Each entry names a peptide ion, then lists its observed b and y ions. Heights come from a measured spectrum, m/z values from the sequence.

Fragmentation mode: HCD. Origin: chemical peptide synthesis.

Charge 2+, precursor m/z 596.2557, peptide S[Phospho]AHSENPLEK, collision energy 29
• 147.113=28 [y1]
• 276.155=27 [y2]
• 376.102=11 [b3]
• 389.239=3 [y3]
• 402.140=6 [b7²⁺]
• 477.238=60 [y8²⁺]
• 486.292=17 [y4]
• 512.757=14 [y9²⁺]
• 592.176=3 [b5]
• 600.335=9 [y5]
• 706.219=22 [b6]
• 729.378=12 [y6]
• 816.410=100 [y7]
• 916.356=7 [b8]
• 953.469=3 [y8]
• 1045.399=6 [b9]

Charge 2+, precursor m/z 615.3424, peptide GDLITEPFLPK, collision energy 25
• 147.113=1 [y1]
• 173.056=1 [b2]
• 244.166=24 [y2]
• 286.140=54 [b3]
• 357.250=3 [y3]
• 399.224=12 [b4]
• 472.776=4 [y8²⁺]
• 500.271=4 [b5]
• 529.318=2 [y9²⁺]
• 601.371=22 [y5]
• 629.314=3 [b6]
• 730.413=15 [y6]
• 831.461=100 [y7]
• 873.435=1 [b8]
• 944.545=23 [y8]
• 986.519=5 [b9]

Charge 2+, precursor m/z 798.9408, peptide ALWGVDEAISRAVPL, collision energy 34
• 185.128=5 [b2]
• 229.155=100 [y2]
• 328.223=1 [y3]
• 371.208=3 [b3]
• 428.229=14 [b4]
• 527.298=2 [b5]
• 555.361=2 [y5]
• 599.814=2 [b11²⁺]
• 642.393=7 [y6]
• 755.477=6 [y7]
• 771.367=2 [b7]
• 826.515=8 [y8]
• 955.557=8 [y9]
• 1070.584=22 [y10]
• 1169.652=6 [y11]
• 1198.621=4 [b11]
• 1226.674=18 [y12]
• 1269.659=13 [b12]
• 1368.727=29 [b13]
• 1412.753=3 [y13]

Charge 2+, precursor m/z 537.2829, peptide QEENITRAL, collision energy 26
• 203.139=10 [y2]
• 258.108=18 [b2]
• 344.211=2 [y6²⁺]
• 359.240=25 [y3]
• 387.151=6 [b3]
• 408.732=3 [y7²⁺]
• 436.217=5 [b7²⁺]
• 460.288=100 [y4]
• 471.736=13 [b8²⁺]
• 501.194=3 [b4]
• 573.372=31 [y5]
• 614.278=2 [b5]
• 687.415=32 [y6]
• 816.457=49 [y7]
• 871.427=1 [b7]
• 942.464=1 [b8]
• 945.500=10 [y8]

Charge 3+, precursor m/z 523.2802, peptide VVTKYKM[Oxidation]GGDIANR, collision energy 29
• 175.119=2 [y1]
• 199.144=19 [b2]
• 300.192=2 [b3]
• 360.199=7 [y3]
• 425.198=2 [y8²⁺]
• 433.744=1 [b7²⁺]
• 473.283=7 [y4]
• 489.245=4 [y9²⁺]
• 548.279=2 [b10²⁺]
• 570.777=15 [y10²⁺]
• 588.310=3 [y5]
• 591.350=1 [b5]
• 634.824=13 [y11²⁺]
• 645.331=2 [y6]
• 685.348=100 [y12²⁺]
• 702.353=9 [y7]
• 719.445=2 [b6]
• 734.882=17 [y13²⁺]
• 849.388=4 [y8]
• 977.483=1 [y9]
• 1140.547=1 [y10]